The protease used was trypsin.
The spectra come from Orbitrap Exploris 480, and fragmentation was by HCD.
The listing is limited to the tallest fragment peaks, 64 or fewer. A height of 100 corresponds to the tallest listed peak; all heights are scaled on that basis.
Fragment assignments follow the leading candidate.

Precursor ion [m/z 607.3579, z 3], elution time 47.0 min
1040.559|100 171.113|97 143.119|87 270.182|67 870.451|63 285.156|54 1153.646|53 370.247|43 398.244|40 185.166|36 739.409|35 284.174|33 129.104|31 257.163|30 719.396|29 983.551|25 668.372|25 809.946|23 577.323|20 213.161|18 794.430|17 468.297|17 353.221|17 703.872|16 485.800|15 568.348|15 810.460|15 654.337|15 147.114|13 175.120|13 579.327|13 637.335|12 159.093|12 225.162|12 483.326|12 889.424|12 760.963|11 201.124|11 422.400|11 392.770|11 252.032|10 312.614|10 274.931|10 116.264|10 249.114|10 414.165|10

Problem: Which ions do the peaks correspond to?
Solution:
129.104,y1-18
143.119,a2
147.114,y1
171.113,b2
185.166,VL-28 internal
213.161,VL internal
270.182,b3
284.174,y2
285.156,LGGG internal
468.297,y4
577.323,y11^2
579.327,y5-18
668.372,y6
719.396,y15^2
739.409,y7
870.451,y8
983.551,y9
1040.559,y10
1153.646,y11

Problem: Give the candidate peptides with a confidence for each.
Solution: AVVLGGGIIGLMAAEALHK, 99%

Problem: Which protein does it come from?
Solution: Pyridine nucleotide-disulphide oxidoreductase (SAMN02745219_02637, A0A1M6JL04, Desulfofundulus thermosubterraneus), residues 149 to 167.

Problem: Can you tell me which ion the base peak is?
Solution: Peak m/z 1040.559 -> y10: the last 10 residues (GLMAAEALHK), charge 1+.

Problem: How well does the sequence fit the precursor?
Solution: A theoretical m/z of 607.3536 puts the error at +7.1 ppm.

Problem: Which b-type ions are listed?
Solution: b2 and b3.